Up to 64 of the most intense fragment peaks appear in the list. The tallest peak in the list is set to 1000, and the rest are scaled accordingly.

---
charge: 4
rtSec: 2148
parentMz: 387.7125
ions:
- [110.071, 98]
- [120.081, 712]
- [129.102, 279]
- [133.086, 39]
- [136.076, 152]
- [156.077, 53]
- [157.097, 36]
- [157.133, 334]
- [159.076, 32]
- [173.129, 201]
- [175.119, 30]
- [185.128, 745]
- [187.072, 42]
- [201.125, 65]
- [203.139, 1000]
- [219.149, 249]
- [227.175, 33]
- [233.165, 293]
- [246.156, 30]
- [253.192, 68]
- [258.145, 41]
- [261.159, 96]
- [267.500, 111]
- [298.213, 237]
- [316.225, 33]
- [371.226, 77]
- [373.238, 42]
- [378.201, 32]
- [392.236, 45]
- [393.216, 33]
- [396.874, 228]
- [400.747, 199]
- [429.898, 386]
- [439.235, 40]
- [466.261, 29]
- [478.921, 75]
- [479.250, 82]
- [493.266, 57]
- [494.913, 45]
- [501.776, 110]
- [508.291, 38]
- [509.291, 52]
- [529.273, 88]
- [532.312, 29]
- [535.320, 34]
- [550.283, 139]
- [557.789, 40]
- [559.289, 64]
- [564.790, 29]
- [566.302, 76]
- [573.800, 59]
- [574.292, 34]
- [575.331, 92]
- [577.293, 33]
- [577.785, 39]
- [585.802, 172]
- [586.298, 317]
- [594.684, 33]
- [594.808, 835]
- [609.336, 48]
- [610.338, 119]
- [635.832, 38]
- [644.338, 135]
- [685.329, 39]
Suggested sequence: LFVGESDIRERRA
Conf.: confident, 99%
Mods: none; Monoisotopic mass: 1546.8216 Da; Precursor mass error: -0.4 ppm; Share of listed intensity explained: 49%; Protein: HCLS1-binding protein 3 (HS1BP3, Q53T59); Protein's organism: Homo sapiens
Peak labels: 246.156 [y2] | 400.747 [y6++] | 267.500 [y6+++] | 501.776 [y8++] | 566.302 [y9++] | 594.808 [y10++] | 396.874 [y10+++] | 644.338 [y11++] | 429.898 [y11+++] | 478.921 [y12+++] | 261.159 [b2] | 573.800 [b10++] | 392.236 [y6-NH3++] | 493.266 [y8-NH3++] | 557.789 [y9-NH3++] | 585.802 [y10-H2O++] | 586.298 [y10-NH3++] | 635.832 [y11-NH3++] | 564.790 [b10-H2O++] | 233.165 [a2] | 129.102 [internal VG-CO] | 157.097 [internal VG] | 159.076 [internal GE-CO] | 187.072 [internal GE] | 120.081 [immonium F]

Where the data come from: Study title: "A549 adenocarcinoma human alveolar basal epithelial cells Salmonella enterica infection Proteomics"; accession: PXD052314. Species in the dataset: Escherichia coli and Homo sapiens. The sample: strain: A549; material: cells. No protease step here; the peptides were measured undigested. How were the spectra acquired? On Orbitrap Exploris 480, using HCD.